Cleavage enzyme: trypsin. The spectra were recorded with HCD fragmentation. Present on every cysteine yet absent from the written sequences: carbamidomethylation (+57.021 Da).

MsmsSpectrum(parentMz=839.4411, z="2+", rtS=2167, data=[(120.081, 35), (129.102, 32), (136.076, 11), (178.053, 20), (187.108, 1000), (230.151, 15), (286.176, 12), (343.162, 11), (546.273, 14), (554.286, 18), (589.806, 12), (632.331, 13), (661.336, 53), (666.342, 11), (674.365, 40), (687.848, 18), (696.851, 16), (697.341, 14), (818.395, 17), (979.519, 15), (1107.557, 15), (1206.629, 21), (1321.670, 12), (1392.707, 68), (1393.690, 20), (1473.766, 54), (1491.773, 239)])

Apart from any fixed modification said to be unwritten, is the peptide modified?
Nope.

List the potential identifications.
TKTETITGFQVDAVPA (99%)

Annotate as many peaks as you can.
y2: 187.108
y3: 286.176
b2: 230.151
b6: 674.365
b9: 979.519
b10: 1107.557
b10 2+: 554.286
b11: 1206.629
b12: 1321.670
b12 2+: 661.336
b13: 1392.707
b13 2+: 696.851
b14: 1491.773
b13-H2O 2+: 687.848
b14-H2O: 1473.766
int(QVD): 343.162
F immonium: 120.081

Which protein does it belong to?
Fibronectin (FN1, P02751), residues 1927 to 1942.

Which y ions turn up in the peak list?
y2 and y3.

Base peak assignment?
At m/z 187.108: y2, corresponding to the last 2 residues (PA), charge 1+.